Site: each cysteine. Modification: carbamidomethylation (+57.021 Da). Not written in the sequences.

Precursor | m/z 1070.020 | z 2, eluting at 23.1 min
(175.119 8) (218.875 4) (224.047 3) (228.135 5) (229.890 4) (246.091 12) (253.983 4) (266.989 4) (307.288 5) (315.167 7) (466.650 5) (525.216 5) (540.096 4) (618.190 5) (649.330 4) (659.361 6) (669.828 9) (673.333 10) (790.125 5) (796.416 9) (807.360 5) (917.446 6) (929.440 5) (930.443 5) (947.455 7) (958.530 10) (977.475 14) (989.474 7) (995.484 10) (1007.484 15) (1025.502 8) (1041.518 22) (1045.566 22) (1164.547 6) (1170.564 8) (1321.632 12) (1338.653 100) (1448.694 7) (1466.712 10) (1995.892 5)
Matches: {"MNLSNLQPAEGSTHNQNKR": 0.90}
Chemical formula: C86H143N31O31S
Calculated monoisotopic mass: 2138.0287 Da
Bond coverage: 8 of 18
Protein: Large ribosomal subunit protein uL15 (rplO, A5FN02)
Organism: Flavobacterium johnsoniae
Order taken from the database: M1-N2, L3-L6, P8-A9, G11-T13, N15-K18
Assignments: 175.12 -> y1; 228.14 -> int(NL); 246.09 -> b2; 315.17 -> int(NLS); 659.36 -> y5; 669.83 -> y12^2; 673.33 -> b6; 796.42 -> y6; 1041.52 -> y9; 1170.56 -> y10; 1321.63 -> y12-17; 1338.65 -> y12; 1448.69 -> y13-18; 1466.71 -> y13

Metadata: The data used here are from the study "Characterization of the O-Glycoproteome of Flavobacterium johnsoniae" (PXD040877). Sample source (organism): Flavobacterium johnsoniae UW101. The digesting enzyme was trypsin. What were the spectra measured on? Orbitrap Fusion Lumos.